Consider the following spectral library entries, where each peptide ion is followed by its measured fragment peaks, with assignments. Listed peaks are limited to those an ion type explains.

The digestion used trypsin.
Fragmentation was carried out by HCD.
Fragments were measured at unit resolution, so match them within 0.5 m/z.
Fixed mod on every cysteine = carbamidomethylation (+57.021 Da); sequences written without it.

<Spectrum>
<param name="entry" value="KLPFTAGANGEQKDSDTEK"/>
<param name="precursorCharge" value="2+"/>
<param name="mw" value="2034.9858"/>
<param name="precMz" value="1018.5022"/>
<mz>129.12 147.11 224.09 242.14 276.12 377.22 378.05 469.25 492.13 579.17 580.30 587.33 658.32 694.18 694.99 775.98 786.51 822.23 840.28 849.49 889.14 898.12 932.30 950.34 954.61 1378.46 1550.66</mz>
<RelativeIntensity>9 2 2 4 2 8 2 2 2 7 3 2 2 5 2 7 3 6 2 3 15 100 2 2 12 2 3</RelativeIntensity>
<label>"y1-H2O" "y1" "b2-H2O" "b2" "y2" "y3" "y3 M+1" "b4-NH3" "y4" "y5" "y5 M+1" "b5" "b6" "y6" "y6 M+1" "y15²⁺" "b8" "y7" "y16-H2O²⁺" "y16²⁺" "y17-H2O²⁺" "y17²⁺" "y8-H2O" "y8" "y18²⁺" "y13" "y15"</label>
</Spectrum>
Estimated confidence: 99%